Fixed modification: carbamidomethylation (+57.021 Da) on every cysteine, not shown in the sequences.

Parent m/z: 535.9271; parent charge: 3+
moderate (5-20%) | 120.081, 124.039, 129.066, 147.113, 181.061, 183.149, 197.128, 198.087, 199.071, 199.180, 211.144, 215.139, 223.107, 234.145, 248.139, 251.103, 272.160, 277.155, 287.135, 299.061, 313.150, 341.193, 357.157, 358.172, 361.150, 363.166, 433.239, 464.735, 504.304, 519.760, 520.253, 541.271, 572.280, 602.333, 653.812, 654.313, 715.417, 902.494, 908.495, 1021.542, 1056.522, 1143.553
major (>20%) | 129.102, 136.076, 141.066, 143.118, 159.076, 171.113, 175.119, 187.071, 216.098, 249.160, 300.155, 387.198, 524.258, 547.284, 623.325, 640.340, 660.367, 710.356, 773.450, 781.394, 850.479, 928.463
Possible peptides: {"GEIYSQFASVHPDR": "very high, 99%"}
Modifications: none
Theoretical neutral mass: 1604.7583 Da
Precursor error: +0.7 ppm
Intensity explained: 65%
Cleavages seen: 11 of 13
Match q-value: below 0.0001
Species: Dicentrarchus labrax
Neutral mass: 1604.759 Da
Marked peaks:
120.081  imm. F
136.076  imm. Y
159.076  a2
175.119  y1
187.071  b2
198.087  internal SQ-18
216.098  internal SQ
223.107  internal YS-28
249.160  internal IY-28
251.103  internal YS
272.160  a3
277.155  internal IY
300.155  b3
363.166  internal SQF
387.198  y3
464.735  y8(2+)
519.760  y9-18(2+)
520.253  y9-17(2+)
524.258  y4
572.280  y10(2+)
623.325  y5
653.812  y11(2+)
654.313  y11(2+)+i
710.356  y6
781.394  y7
928.463  y8
1056.522  y9
1143.553  y10
Further peaks fit a co-eluting peptide: GLELLNAQSK, 2+, precursor 536.81. Ions: y1 147.113, b2 171.113, y2 234.145, y4 433.239, y5 547.284, y6 660.367, y7 773.450, y8 902.494

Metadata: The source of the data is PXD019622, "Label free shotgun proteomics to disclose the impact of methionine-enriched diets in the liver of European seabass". Source organism: Dicentrarchus labrax. Sample conditions: material: liver; time: 85 days of feeding. The digestion used trypsin. Mass spectrometer used: Q Exactive.